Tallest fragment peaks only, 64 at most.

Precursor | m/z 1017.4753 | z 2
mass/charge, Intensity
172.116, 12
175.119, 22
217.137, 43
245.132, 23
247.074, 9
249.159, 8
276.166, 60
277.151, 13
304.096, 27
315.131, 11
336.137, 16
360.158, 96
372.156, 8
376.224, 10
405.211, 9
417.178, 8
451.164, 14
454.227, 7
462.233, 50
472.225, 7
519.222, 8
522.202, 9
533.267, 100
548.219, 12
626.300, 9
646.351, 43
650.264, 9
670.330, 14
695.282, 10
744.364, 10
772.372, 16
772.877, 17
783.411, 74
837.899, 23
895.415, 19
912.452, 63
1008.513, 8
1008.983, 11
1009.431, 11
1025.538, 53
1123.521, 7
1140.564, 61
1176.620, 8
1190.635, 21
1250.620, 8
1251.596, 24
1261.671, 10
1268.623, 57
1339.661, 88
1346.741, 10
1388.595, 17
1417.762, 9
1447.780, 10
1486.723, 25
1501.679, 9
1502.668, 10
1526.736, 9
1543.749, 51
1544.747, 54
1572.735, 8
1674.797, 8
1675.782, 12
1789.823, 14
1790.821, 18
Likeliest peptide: MLDMGFAQDIEHIAGETR
Confidence: 99%
Competing matches: n/a
Molecular formula: C86H136N24O29S2
Theoretical neutral mass: 2032.9346 Da
Mass error: +0.7 ppm
Share of listed intensity explained: 85%
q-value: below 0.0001
Measured neutral mass: 2032.936 Da
Stretches of unproven order: M1-L2
Marked peaks: 175.119 [y1], 276.166 [y2], 405.211 [y3], 462.233 [y4], 533.267 [y5], 646.351 [y6], 783.411 [y7], 912.452 [y8], 1025.538 [y9], 1140.564 [y10], 1268.623 [y11], 1339.661 [y12], 670.330 [y12++], 1486.723 [y13], 1543.749 [y14], 772.372 [y14++], 1674.797 [y15], 837.899 [y15++], 1789.823 [y16], 895.415 [y16++], 245.132 [b2], 360.158 [b3], 548.219 [b5], 695.282 [b6], 1388.595 [b12], 1501.679 [b13], 1008.513 [y9-NH3], 1250.620 [y11-H2O], 1251.596 [y11-NH3], 626.300 [y11-NH3++], 1526.736 [y14-NH3], 217.137 [a2], 247.074 [int DM], 304.096 [int DMG], 315.131 [int AQD], 336.137 [int MGF], 417.178 [int LDMG], 451.164 [int DMGF], 772.877 [y14++ 13C], 1544.747 [y14 13C], 1790.821 [y16 13C]

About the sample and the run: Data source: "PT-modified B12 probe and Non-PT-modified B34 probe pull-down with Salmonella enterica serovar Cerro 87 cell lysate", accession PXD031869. Organism(s): Salmonella enterica subsp. enterica serovar Cerro. The sample: strain: Cerro 87; material: cell lysate pull-down; medium: LB; treatment: PT-modified DNA probe B12 pull-down. Digestion enzyme: trypsin. Recorded on Q Exactive.